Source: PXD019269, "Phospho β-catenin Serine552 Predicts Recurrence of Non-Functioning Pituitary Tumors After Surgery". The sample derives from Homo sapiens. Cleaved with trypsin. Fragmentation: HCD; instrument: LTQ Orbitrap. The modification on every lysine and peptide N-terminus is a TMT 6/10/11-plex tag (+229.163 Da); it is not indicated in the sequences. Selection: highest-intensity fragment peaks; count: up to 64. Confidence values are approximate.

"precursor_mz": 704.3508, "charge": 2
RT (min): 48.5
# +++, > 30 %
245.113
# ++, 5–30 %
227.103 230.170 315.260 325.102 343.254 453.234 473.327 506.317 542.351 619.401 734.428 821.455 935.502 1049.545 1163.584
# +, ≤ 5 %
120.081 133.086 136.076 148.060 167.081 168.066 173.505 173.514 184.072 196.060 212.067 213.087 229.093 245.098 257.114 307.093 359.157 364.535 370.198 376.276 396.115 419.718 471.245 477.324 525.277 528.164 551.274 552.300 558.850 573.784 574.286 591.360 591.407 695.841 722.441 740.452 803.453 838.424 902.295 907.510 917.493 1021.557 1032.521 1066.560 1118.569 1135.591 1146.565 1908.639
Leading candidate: IYIDSNNNPE
Probability correct: 99%
Runners-up: n/a
Modified residues: only the fixed ones
Chemical formula: C58[13C]4H95N14[15N]O22
Error: -0.7 ppm
Bonds covered: 9 of 9
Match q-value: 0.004
From protein: Clathrin heavy chain 1 (CLTC, Q00610)
Location: 882-891
Organism: Homo sapiens
Precursor neutral mass: 1406.687 Da
Stretches of unproven order: none
Labelled peaks: [(245.113, "y2"), (734.428, "b4"), (506.317, "b2"), (619.401, "b3"), (343.254, "b1"), (935.502, "b6"), (230.170, "intact tag"), (1049.545, "b7"), (1163.584, "b8"), (821.455, "b5"), (315.260, "a1"), (227.103, "y2-H2O"), (1146.565, "b8-NH3"), (1135.591, "a8"), (359.157, "y3"), (591.407, "a3"), (695.841, "p-NH3^2"), (148.060, "y1"), (907.510, "a6"), (917.493, "b6-H2O"), (136.076, "imm. Y"), (229.093, "NN internal"), (803.453, "b5-H2O"), (1032.521, "b7-NH3")]